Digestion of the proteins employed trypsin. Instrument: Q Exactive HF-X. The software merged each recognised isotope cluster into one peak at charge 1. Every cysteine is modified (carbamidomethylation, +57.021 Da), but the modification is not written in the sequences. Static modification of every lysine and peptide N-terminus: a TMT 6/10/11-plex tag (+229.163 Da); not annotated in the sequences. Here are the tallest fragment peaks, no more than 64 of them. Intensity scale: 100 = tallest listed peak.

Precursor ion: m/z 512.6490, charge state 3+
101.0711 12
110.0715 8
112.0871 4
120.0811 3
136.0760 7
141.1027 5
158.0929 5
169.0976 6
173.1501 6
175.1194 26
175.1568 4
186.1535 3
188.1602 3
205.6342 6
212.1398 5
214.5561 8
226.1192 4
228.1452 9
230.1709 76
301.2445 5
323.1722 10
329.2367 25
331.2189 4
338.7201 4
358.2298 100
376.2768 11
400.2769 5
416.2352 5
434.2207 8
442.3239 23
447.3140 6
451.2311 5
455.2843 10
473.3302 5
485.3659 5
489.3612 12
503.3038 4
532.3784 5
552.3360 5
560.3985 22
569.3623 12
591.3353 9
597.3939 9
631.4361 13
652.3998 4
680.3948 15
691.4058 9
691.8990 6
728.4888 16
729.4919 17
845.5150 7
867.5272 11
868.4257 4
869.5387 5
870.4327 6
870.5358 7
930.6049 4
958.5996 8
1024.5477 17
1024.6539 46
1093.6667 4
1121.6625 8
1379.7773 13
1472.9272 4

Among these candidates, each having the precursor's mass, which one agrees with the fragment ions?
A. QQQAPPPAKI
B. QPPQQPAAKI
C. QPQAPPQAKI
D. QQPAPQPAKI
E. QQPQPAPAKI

B, which is QPPQQPAAKI.

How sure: 0.99
Assigned peaks: 101.0711 (immonium Q), 230.1709 (tag ion), 323.1722 (internal PPQ), 358.2298 (b1), 451.2311 (internal PPQQ), 455.2843 (b2), 489.3612 (y2), 552.3360 (b3), 560.3985 (y3), 597.3939 (internal PAAK), 631.4361 (y4), 652.3998 (a4), 680.3948 (b4), 728.4888 (y5)